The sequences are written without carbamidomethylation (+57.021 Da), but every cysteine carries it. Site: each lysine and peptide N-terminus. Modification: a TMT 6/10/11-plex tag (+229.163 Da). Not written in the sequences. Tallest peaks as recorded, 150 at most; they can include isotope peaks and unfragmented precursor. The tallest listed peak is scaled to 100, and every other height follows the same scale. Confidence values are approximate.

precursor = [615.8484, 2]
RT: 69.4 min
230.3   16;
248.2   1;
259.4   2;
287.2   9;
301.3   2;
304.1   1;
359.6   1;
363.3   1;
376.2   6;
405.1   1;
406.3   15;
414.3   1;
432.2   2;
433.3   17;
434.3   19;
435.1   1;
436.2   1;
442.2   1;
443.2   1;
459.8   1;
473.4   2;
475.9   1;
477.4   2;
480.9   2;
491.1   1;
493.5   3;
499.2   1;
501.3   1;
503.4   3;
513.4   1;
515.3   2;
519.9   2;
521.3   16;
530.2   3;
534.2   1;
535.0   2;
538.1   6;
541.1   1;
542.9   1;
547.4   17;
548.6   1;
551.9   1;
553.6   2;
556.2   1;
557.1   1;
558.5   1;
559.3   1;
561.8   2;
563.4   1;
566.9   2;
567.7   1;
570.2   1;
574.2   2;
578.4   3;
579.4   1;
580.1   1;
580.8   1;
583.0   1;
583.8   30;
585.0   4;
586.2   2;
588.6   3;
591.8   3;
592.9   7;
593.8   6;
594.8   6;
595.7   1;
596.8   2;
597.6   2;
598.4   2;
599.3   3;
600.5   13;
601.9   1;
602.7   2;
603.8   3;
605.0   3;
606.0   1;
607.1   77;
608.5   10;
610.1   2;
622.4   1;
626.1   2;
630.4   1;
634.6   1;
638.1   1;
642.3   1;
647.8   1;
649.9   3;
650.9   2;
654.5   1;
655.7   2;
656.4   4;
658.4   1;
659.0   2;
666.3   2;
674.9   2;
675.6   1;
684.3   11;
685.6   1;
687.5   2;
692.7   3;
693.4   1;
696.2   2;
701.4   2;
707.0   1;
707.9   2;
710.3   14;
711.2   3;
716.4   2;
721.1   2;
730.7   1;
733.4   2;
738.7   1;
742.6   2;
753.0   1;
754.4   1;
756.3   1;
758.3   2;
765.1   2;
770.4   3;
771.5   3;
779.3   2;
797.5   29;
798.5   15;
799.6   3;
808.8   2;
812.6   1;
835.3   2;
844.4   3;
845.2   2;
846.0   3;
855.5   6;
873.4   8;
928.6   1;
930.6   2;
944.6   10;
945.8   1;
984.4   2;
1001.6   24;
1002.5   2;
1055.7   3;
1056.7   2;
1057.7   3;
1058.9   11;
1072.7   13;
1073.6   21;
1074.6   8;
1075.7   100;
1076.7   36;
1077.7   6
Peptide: GFSYNGK [near certain, 99%]
Theoretical neutral mass: 1229.6810 Da
Share of listed intensity explained: 34%
Cleavages seen: 6 of 6
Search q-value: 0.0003
Neutral mass: 1229.682 Da
Stretches of unproven order: none
Assigned peaks:
287.2 b1
376.2 y1
406.3 a2
433.3 y2
434.3 b2
503.4 b3-H2O
521.3 b3
547.4 y3
607.1 precursor-H2O++
656.4 a4
684.3 b4
710.3 y4
711.2 y4 13C
770.4 a5
797.5 y5
798.5 y5 13C
855.5 b6
944.6 y6

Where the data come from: The sample derives from Paratrimastix pyriformis. Sample details: material: cells; tmt channels: differential centrifugation subcellular fractions (LOPIT). The digesting enzyme was trypsin. Spectra were recorded on Orbitrap Fusion using CID fragmentation. Fragment m/z values are accurate only to about 0.5.